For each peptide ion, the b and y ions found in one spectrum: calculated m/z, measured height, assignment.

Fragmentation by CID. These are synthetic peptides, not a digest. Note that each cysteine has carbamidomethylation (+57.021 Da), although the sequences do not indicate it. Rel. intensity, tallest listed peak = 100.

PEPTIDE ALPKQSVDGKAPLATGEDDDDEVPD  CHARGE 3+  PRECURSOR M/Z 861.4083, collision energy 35
282.181	1	b3
313.187	1	b6(2+)
330.166	1	y3
362.721	1	b7(2+)
410.276	1	b4
459.209	1	y4
512.793	1	b10(2+)
538.335	1	b5
548.311	1	b11(2+)
574.235	1	y5
596.838	1	b12(2+)
625.367	1	b6
653.380	1	b13(2+)
688.898	1	b14(2+)
689.262	1	y6
724.435	1	b7
739.422	2	b15(2+)
804.289	2	y7
832.454	3	b17(2+)
839.462	2	b8
872.381	1	y17(2+)
889.968	1	b18(2+)
896.484	1	b9
919.316	1	y8
929.895	1	y18(2+)
947.481	2	b19(2+)
979.429	1	y19(2+)
1004.995	1	b20(2+)
1022.945	1	y20(2+)
1024.579	1	b10
1048.359	1	y9
1062.508	1	b21(2+)
1095.616	1	b11
1105.380	1	y10
1127.030	5	b22(2+)
1176.564	100	b23(2+)
1192.668	1	b12
1199.548	1	y23(2+)
1206.428	1	y11
1277.465	1	y12
1305.753	1	b13
1376.790	1	b14
1390.549	1	y13
1487.602	1	y14
1558.639	1	y15

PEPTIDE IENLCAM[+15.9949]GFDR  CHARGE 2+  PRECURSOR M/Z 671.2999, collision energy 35
243.134	13	b2
290.146	12	y2
321.139	1	y5(2+)
357.177	25	b3
437.214	10	y3
470.261	17	b4
493.215	4	y8(2+)
494.236	41	y4
550.237	46	y9(2+)
614.758	14	y10(2+)
630.292	23	b5
641.271	33	y5
701.329	7	b6
712.308	56	y6
848.364	14	b7
872.339	100	y7
905.386	3	b8
985.423	24	y8
1052.454	8	b9
1099.466	42	y9
1167.481	7	b10
1228.509	2	y10

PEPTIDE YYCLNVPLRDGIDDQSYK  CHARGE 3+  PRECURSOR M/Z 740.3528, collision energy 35
263.137	1	y4(2+)
310.176	1	y2
327.134	6	b2
378.164	1	y6(2+)
397.208	1	y3
463.217	1	y8(2+)
487.165	9	b3
525.267	2	y4
590.303	2	b9(2+)
598.781	2	y10(2+)
600.249	2	b4
640.294	5	y5
647.816	4	b10(2+)
655.323	4	y11(2+)
676.327	6	b11(2+)
703.849	57	y12(2+)
714.292	4	b5
732.869	2	b12(2+)
753.383	9	y13(2+)
755.321	4	y6
790.382	1	b13(2+)
810.405	28	y14(2+)
813.360	9	b6
847.896	2	b14(2+)
866.947	35	y15(2+)
868.405	4	y7
910.413	1	b7
925.426	2	y8
946.962	100	y16(2+)
955.441	3	b16(2+)
1023.497	1	b8
1028.494	8	y17(2+)
1040.453	1	y9
1179.598	1	b9
1196.554	1	y10
1294.625	1	b10
1309.638	1	y11
1351.646	1	b11
1406.691	1	y12

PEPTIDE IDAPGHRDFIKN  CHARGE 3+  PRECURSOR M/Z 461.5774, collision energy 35
133.061	1	y1
229.118	42	b2
261.156	3	y2
261.158	3	y4(2+)
296.148	1	b6(2+)
300.155	12	b3
374.198	5	b7(2+)
374.240	5	y3
396.722	3	y6(2+)
397.208	2	b4
431.712	3	b8(2+)
454.230	1	b5
465.251	2	y7(2+)
505.246	2	b9(2+)
521.308	5	y4
561.788	3	b10(2+)
591.289	1	b6
625.836	26	b11(2+)
635.320	100	y11(2+)
747.390	1	b7
792.436	1	y6
862.417	1	b8
929.495	1	y7
986.517	1	y8
1009.485	1	b9
1083.569	1	y9
1122.569	1	b10

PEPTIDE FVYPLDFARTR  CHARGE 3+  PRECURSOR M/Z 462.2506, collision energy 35
138.587	1	y2(2+)
175.119	1	y1
247.144	9	b2
252.156	1	y4(2+)
276.167	1	y2
325.690	2	y5(2+)
383.204	1	y6(2+)
410.207	2	b3
432.268	1	y3
439.746	1	y7(2+)
488.272	13	y8(2+)
503.305	1	y4
555.293	1	b9(2+)
569.804	100	y9(2+)
605.816	1	b10(2+)
619.338	3	y10(2+)
620.344	1	b5
650.373	1	y5
735.371	1	b6
765.400	1	y6
1109.578	1	b9

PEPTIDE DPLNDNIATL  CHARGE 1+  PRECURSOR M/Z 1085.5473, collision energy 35
304.187	1	y3
326.171	1	b3
417.271	1	y4
440.214	14	b4
531.314	1	y5
555.241	8	b5
646.341	1	y6
669.284	11	b6
760.384	4	y7
782.368	100	b7
853.405	80	b8
873.468	3	y8
954.453	79	b9
970.520	5	y9

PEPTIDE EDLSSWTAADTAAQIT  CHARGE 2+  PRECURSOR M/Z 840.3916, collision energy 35
245.077	1	b2
358.161	4	b3
361.208	7	y3
432.245	10	y4
445.193	6	b4
503.282	5	y5
532.225	9	b5
604.330	26	y6
718.304	67	b6
719.357	80	y7
790.394	100	y8
819.352	69	b7
861.431	33	y9
890.389	61	b8
961.426	80	b9
962.479	97	y10
1076.453	40	b10
1148.558	16	y11
1177.501	17	b11
1235.590	17	y12
1248.538	21	b12
1319.575	25	b13
1322.622	8	y13
1435.706	1	y14
1447.634	53	b14
1550.733	1	y15
1560.718	1	b15

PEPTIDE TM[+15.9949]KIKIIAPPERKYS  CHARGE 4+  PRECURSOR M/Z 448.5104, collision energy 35
185.108	7	y4(3+)
189.096	1	b3(2+)
199.108	9	y3(2+)
228.122	1	y5(3+)
244.488	1	b6(3+)
249.090	6	b2
269.113	5	y2
277.158	15	y4(2+)
282.182	1	b7(3+)
292.824	1	y7(3+)
305.861	1	b8(3+)
309.686	12	b5(2+)
316.503	2	y8(3+)
338.212	1	b9(3+)
341.680	1	y5(2+)
354.198	3	y9(3+)
366.228	16	b6(2+)
370.563	3	b10(3+)
377.185	7	b3
390.206	9	y6(2+)
391.892	16	y10(3+)
397.208	1	y3
422.770	16	b7(2+)
434.591	10	y11(3+)
438.732	100	y7(2+)
458.288	8	b8(2+)
465.611	9	b12(3+)
472.285	7	y12(3+)
474.251	55	y8(2+)
490.269	10	b4
506.815	2	b9(2+)
508.309	7	b13(3+)
514.984	63	y13(3+)
530.793	39	y9(2+)
553.309	4	y4
555.341	2	b10(2+)
562.664	10	b14(3+)
563.996	27	y14(3+)
587.335	37	y10(2+)
618.364	12	b5
619.862	8	b11(2+)
651.382	6	y11(2+)
682.352	2	y5
697.913	1	b12(2+)
707.924	4	y12(2+)
731.448	3	b6
779.405	12	y6
843.492	1	b14(2+)
844.532	1	b7
845.490	1	y14(2+)
876.457	8	y7
915.570	1	b8
947.495	2	y8
1012.622	1	b9
1060.579	1	y9
1173.663	1	y10

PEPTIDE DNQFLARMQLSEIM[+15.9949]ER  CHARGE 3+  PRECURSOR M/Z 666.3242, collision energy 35
226.102	1	y3(2+)
230.077	1	b2
304.162	1	y2
347.165	1	y5(2+)
358.136	1	b3
390.681	1	y6(2+)
423.217	1	b7(2+)
447.223	1	y7(2+)
451.197	2	y3
488.737	1	b8(2+)
505.204	1	b4
511.253	1	y8(2+)
552.766	3	b9(2+)
564.281	4	y4
576.773	100	y9(2+)
609.308	8	b10(2+)
618.288	2	b5
652.824	2	b11(2+)
654.824	6	y10(2+)
689.325	1	b6
690.342	7	y11(2+)
693.324	2	y5
717.346	3	b12(2+)
746.884	6	y12(2+)
773.888	1	b13(2+)
780.356	7	y6
820.418	10	y13(2+)
845.426	2	b7
847.405	1	b14(2+)
884.448	3	y14(2+)
893.440	3	y7
911.927	1	b15(2+)
941.469	1	y15(2+)
976.467	1	b8
1021.498	1	y8
1104.526	1	b9
1152.539	1	y9
1217.609	1	b10
1304.642	1	b11
1433.684	1	b12

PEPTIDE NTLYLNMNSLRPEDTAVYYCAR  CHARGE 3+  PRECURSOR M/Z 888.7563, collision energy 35
285.129	1	y4(2+)
329.182	4	b3
366.660	1	y5(2+)
406.187	1	y3
416.195	1	y6(2+)
492.245	4	b4
502.237	1	y8(2+)
559.750	1	y9(2+)
569.250	7	y4
605.329	4	b5
624.272	1	y10(2+)
660.840	23	b11(2+)
672.798	18	y11(2+)
719.372	2	b6
732.313	18	y5
750.849	53	y12(2+)
773.888	2	b13(2+)
807.391	8	y13(2+)
831.382	19	y6
831.401	19	b14(2+)
850.907	13	y14(2+)
881.925	1	b15(2+)
902.419	5	y7
907.928	21	y15(2+)
917.444	11	b16(2+)
964.456	4	b8
966.978	17	b17(2+)
973.448	15	y16(2+)
1003.467	4	y8
1030.470	49	y17(2+)
1048.510	9	b18(2+)
1051.488	2	b9
1087.012	62	y18(2+)
1118.494	3	y9
1130.041	5	b19(2+)
1164.572	8	b10
1168.544	100	y19(2+)
1210.057	1	b20(2+)
1225.086	40	y20(2+)
1245.575	4	b21(2+)
1247.536	1	y10
1320.673	10	b11
1344.589	34	y11
1417.726	1	b12
1500.690	1	y12
1546.768	1	b13
1661.795	1	b14
1833.880	1	b16
1932.948	1	b17

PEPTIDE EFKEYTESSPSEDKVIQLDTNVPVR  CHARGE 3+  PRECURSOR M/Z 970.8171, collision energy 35
277.118	1	b2
343.203	1	y6(2+)
349.163	2	b5(2+)
371.240	32	y3
399.687	2	b6(2+)
405.213	5	b3
457.259	1	y8(2+)
464.208	1	b7(2+)
470.309	8	y4
521.288	1	y9(2+)
534.256	9	b4
551.240	3	b9(2+)
584.352	11	y5
627.364	6	y11(2+)
643.283	6	b11(2+)
685.399	60	y6
691.412	17	y12(2+)
697.319	16	b5
748.925	19	y13(2+)
765.318	2	b13(2+)
798.367	35	b6
800.426	55	y7
813.446	18	y14(2+)
829.365	7	b14(2+)
856.963	45	y15(2+)
878.899	62	b15(2+)
905.489	66	y16(2+)
913.510	45	y8
927.409	37	b7
935.441	26	b16(2+)
949.005	44	y17(2+)
992.521	61	y18(2+)
999.471	9	b17(2+)
1014.441	6	b8
1041.569	70	y9
1056.013	10	b18(2+)
1057.042	24	y19(2+)
1101.474	11	b9
1107.566	75	y20(2+)
1113.526	21	b19(2+)
1154.653	72	y10
1164.050	5	b20(2+)
1189.098	91	y21(2+)
1198.526	3	b10
1221.071	6	b21(2+)
1253.619	100	y22(2+)
1253.721	100	y11
1285.558	3	b11
1317.667	11	y23(2+)
1368.666	17	b24(2+)
1381.816	5	y12
1391.201	1	y24(2+)
1414.601	6	b12
1496.843	2	y13
1529.628	10	b13
1625.886	10	y14
1657.723	2	b14
1712.918	6	y15
1756.791	1	b15
1809.970	1	y16
1869.875	1	b16

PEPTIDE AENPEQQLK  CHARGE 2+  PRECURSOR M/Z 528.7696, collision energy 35
201.087	21	b2
260.197	3	y2
315.130	25	b3
323.182	1	y5(2+)
371.708	8	y6(2+)
388.255	3	y3
412.183	1	b4
428.730	100	y7(2+)
493.251	4	y8(2+)
516.314	5	y4
541.225	2	b5
645.357	3	y5
669.284	3	b6
742.409	97	y6
797.342	3	b7
856.452	56	y7
910.427	10	b8
985.495	1	y8

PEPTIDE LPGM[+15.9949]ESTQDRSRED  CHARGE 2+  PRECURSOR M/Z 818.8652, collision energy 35
419.188	1	y3
453.207	1	y7(2+)
506.221	7	y4
544.244	2	b5
547.247	14	y9(2+)
631.276	1	b6
662.322	33	y5
685.286	9	y11(2+)
687.825	5	b12(2+)
713.797	100	y12(2+)
732.323	4	b7
752.346	58	b13(2+)
762.323	17	y13(2+)
777.349	3	y6
905.407	1	y7
975.409	26	b9
1006.455	1	y8
1093.487	7	y9
1131.510	4	b10
1218.542	1	b11
1374.643	1	b12